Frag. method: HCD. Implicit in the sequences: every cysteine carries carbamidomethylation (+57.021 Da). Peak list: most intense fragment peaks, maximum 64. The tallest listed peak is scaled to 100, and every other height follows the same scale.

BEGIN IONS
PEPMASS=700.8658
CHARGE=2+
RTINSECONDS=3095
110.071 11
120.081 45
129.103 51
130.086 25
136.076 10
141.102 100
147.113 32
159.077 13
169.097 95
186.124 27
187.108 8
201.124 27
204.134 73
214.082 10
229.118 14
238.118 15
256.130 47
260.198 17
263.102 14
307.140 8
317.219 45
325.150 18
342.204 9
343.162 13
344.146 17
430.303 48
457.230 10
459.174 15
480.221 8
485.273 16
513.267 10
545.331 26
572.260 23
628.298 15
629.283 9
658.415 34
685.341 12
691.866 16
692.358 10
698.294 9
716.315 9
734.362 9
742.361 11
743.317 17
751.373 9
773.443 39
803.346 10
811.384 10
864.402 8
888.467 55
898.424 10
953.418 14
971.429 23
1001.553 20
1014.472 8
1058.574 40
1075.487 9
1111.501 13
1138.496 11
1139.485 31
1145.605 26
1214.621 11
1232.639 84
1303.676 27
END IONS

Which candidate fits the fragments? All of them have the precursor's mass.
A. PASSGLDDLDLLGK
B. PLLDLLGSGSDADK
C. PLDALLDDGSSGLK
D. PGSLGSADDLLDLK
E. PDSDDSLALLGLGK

A fits best.

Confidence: high, 99%
Ion assignments: 129.103: y_1-H2O, 130.086: y_1-NH3, 141.102: a_2, 147.113: y_1, 159.077: internal AS, 169.097: b_2, 186.124: y_2-H2O, 187.108: y_2-NH3, 201.124: internal LD-CO, 204.134: y_2, 229.118: internal LD, 238.118: b_3-H2O, 256.130: b_3, 317.219: y_3, 325.150: b_4-H2O, 342.204: internal LDL, 343.162: b_4, 344.146: internal LDD, 430.303: y_4, 457.230: internal LDDL, 459.174: internal DDLD, 485.273: a_6, 513.267: b_6, 545.331: y_5, 628.298: b_7, 658.415: y_6, 691.866: precursor-H2O(2+), 692.358: precursor-NH3(2+), 743.317: b_8, 773.443: y_7, 888.467: y_8, 953.418: b_10-H2O, 971.429: b_10, 1001.553: y_9, 1058.574: y_10, 1145.605: y_11, 1214.621: y_12-H2O, 1232.639: y_12, 1303.676: y_13